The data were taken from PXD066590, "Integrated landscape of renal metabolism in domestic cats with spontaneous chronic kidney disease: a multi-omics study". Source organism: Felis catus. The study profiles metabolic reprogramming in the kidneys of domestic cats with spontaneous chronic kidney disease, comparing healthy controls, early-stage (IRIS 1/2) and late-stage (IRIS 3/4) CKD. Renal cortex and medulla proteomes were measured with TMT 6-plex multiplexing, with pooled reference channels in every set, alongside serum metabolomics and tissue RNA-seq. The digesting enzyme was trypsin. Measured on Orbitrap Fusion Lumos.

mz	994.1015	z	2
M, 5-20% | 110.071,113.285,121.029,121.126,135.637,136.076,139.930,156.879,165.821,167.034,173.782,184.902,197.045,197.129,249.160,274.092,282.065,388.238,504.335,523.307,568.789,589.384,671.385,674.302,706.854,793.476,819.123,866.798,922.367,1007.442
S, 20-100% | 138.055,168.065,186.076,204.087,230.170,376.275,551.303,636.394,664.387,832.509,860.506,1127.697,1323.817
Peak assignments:
  376.28 y1
  504.34 y2
  832.51 y5
  1127.70 y8
  1323.82 y10
  388.24 b2
  551.30 b3
  664.39 b4
  860.51 b6
  523.31 a3
  636.39 a4
  197.13 PV internal
  136.08 Imm-Y
  230.17 tag ion
Plausible peptides:
1. (+229.16)-GTYIPVPVVSQLQK(+229.16) (0.99)
Modifications: a TMT 6/10/11-plex tag on the N-terminus and a TMT 6/10/11-plex tag on K14
Elemental formula: C87[13C]8H157N19[15N]2O24
Theoretical neutral mass: 1986.1919 Da
Error: -1.8 ppm
Bond coverage: 7 of 13
Organism: Felis catus
Order taken from the database: G1-T2, P5-V6, P7-V9, S10-L12